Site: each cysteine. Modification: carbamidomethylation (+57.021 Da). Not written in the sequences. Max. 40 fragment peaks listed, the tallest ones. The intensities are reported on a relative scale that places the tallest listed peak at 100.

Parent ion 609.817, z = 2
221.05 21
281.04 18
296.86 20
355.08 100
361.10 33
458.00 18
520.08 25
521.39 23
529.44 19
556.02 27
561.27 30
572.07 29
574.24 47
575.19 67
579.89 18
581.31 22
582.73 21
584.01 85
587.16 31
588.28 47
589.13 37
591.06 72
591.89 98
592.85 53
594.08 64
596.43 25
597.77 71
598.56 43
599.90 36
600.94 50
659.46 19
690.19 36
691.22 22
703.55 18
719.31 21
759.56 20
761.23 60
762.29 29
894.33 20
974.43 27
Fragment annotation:
ion	m/z
y2 +WR	361.10
y4 +TV	561.27
y5 +E	690.19
y6 +A	761.23
y8 +NV	974.43
parent-H2O 2+	600.94
y6 iso1	762.29
Top candidate: IMNVAETVWR, probability 0.90
Modifications: none | Elemental formula: C54H87N15O15S | Intensity explained: 17% | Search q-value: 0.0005 | Measured neutral mass: 1217.619 Da

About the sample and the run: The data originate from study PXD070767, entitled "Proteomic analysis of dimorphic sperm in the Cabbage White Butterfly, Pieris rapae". Sample from Pieris rapae rapae. The protease used was trypsin. MS2 spectra: CID, acquired on Orbitrap Fusion Lumos. Fragment tolerance: 0.5 m/z.